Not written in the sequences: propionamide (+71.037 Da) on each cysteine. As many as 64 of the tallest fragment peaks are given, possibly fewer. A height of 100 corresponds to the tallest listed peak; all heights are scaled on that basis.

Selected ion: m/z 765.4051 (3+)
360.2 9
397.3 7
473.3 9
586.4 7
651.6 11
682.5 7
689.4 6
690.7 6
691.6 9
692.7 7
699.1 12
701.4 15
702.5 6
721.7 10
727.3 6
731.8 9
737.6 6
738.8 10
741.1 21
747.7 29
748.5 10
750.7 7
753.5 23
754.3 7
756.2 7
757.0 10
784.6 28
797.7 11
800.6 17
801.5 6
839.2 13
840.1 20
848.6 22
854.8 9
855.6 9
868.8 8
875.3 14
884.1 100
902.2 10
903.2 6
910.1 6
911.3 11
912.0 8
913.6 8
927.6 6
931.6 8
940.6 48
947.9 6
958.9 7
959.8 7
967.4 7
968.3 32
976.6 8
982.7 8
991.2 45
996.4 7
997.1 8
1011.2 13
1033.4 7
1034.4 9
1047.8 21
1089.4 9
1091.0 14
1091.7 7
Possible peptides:
1. ISLTIAQSN(deam)HEGEIVDLIGGAR (confidence 0.85)
2. something unlisted (confidence 0.15)
PTMs: deamidation on N9
Molecular formula: C98H164N28O35
Calculated monoisotopic mass: 2293.1914 Da
Share of listed intensity explained: 52%
Backbone bonds with an ion: 14 of 21
Residues whose order the peaks leave open: N9-E13, G19-R22
Peak labels: {"y4": 360.2, "b4-H2O": 397.3, "y5": 473.3, "y6": 586.4, "b13 2+": 691.6, "y7": 701.4, "y7 13C": 702.5, "b7": 727.3, "y14 2+": 741.1, "y15 2+": 784.6, "b15 2+": 797.7, "y8": 800.6, "y8 13C": 801.5, "y16 2+": 848.6, "y17 2+": 884.1, "y9": 913.6, "y18 2+": 940.6, "b18 2+": 968.3, "y19 2+": 991.2, "y20 2+": 1047.8, "y21 2+": 1091.0}

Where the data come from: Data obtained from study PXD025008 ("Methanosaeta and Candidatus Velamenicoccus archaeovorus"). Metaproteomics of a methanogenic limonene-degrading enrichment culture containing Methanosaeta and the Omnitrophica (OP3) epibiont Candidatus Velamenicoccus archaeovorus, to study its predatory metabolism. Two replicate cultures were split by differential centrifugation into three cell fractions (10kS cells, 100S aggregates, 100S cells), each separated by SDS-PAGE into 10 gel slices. Sample details: run type: fraction series; organism: Methanosaeta and Candidatus Velamenicoccus archaeovorus (enrichment culture); material: cells; medium: methanogenic medium with limonene as carbon source; fraction: gel slice 10. Protease used: trypsin. Measured on LTQ Orbitrap Velos (CID). MS2 resolution: low (0.5 m/z tolerance).